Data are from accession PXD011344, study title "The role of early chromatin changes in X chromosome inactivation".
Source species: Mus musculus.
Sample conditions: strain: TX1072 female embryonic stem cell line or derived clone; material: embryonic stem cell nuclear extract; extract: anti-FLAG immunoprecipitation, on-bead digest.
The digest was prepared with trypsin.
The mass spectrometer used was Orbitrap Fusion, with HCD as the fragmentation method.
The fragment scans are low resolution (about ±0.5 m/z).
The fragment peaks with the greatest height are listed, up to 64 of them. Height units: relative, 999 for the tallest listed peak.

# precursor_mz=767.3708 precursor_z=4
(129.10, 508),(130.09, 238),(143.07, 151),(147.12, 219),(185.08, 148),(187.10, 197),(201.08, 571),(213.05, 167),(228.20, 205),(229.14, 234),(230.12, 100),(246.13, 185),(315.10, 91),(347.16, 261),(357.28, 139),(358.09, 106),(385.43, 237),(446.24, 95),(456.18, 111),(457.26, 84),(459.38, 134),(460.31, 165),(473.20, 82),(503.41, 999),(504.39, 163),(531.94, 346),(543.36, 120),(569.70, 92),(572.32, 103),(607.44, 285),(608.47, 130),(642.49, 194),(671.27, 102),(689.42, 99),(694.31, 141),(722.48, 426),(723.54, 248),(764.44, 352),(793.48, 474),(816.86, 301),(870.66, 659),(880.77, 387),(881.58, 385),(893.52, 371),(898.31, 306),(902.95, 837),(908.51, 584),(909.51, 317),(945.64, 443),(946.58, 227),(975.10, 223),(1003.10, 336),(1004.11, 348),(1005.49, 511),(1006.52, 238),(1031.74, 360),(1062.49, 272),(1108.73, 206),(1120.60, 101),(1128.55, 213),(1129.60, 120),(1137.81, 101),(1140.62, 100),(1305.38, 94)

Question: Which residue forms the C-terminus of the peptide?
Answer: Lysine [K].

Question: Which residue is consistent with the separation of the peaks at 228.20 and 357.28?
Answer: The interval measures 129.08 and matches glutamate (E), residue mass 129.04.

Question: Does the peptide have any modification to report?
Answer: No.

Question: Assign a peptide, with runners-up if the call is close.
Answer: {"VKEVSVQFLNRDDDDEDGPDADFLTVK": "99%"}

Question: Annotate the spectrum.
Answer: [(129.10, "y1-H2O"), (147.12, "y1"), (228.20, "b2"), (229.14, "y2-NH3 or b4(2+)"), (246.13, "y2"), (347.16, "y3"), (357.28, "b3"), (456.18, "b4"), (459.38, "b8(2+)"), (460.31, "y4"), (503.41, "y9(2+)"), (531.94, "y10(2+)"), (543.36, "b5"), (607.44, "y5"), (608.47, "y5 M+1"), (642.49, "b6"), (722.48, "y6"), (723.54, "y6 M+1"), (793.48, "y7"), (880.77, "b15(2+)"), (908.51, "y8"), (909.51, "y8 M+1"), (945.64, "b16(2+)"), (1003.10, "b17(2+)"), (1005.49, "y9"), (1006.52, "y9 M+1"), (1031.74, "b18(2+)"), (1062.49, "y10"), (1128.55, "b20-H2O(2+)"), (1137.81, "b20(2+)")]